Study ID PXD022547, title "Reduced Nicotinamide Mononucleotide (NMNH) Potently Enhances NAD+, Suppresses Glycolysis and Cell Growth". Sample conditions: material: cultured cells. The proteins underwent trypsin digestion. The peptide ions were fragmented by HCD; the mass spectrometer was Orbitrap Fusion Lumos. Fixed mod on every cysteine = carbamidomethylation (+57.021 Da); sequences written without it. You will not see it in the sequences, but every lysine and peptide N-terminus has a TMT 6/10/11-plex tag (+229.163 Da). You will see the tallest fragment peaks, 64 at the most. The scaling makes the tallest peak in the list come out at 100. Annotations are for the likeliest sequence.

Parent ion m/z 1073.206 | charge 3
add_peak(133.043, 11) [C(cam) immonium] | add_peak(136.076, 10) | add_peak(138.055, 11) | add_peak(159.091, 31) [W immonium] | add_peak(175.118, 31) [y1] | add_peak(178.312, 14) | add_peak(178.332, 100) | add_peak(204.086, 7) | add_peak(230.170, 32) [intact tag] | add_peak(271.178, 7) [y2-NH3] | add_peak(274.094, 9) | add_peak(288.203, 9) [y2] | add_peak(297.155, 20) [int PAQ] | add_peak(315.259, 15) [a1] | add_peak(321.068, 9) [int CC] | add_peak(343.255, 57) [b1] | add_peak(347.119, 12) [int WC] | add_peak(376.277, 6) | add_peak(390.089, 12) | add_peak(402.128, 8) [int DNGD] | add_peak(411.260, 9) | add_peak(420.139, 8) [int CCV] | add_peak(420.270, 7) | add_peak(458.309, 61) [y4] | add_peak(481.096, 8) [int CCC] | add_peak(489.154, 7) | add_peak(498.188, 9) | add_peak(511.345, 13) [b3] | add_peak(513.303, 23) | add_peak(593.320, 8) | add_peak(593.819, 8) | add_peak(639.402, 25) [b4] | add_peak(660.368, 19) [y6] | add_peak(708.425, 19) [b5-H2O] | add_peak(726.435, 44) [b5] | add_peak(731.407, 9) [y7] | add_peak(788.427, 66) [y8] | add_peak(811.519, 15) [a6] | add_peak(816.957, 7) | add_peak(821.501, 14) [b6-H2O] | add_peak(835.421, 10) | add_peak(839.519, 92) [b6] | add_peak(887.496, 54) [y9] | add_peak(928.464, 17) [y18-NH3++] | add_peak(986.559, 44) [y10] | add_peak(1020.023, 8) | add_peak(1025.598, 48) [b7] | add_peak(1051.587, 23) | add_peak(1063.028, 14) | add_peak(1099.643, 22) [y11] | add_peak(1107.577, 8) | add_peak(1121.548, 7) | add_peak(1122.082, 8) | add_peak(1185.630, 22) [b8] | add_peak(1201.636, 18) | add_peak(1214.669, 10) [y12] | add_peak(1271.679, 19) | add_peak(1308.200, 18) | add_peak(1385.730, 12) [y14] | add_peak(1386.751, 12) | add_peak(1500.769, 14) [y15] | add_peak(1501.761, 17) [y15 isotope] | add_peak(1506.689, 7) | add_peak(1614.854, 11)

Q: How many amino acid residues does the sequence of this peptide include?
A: Residues: 27.

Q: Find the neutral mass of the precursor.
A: Multiplying (m/z − 1.00728) by 3 gives a neutral mass of 3216.596 Da.

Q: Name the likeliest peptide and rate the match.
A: LPAQSIWCCCVLDNGDIVVGASDGIIR, near certain

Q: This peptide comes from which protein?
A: Phospholipase A-2-activating protein (PLAA, Q9Y263), residues 269 to 295.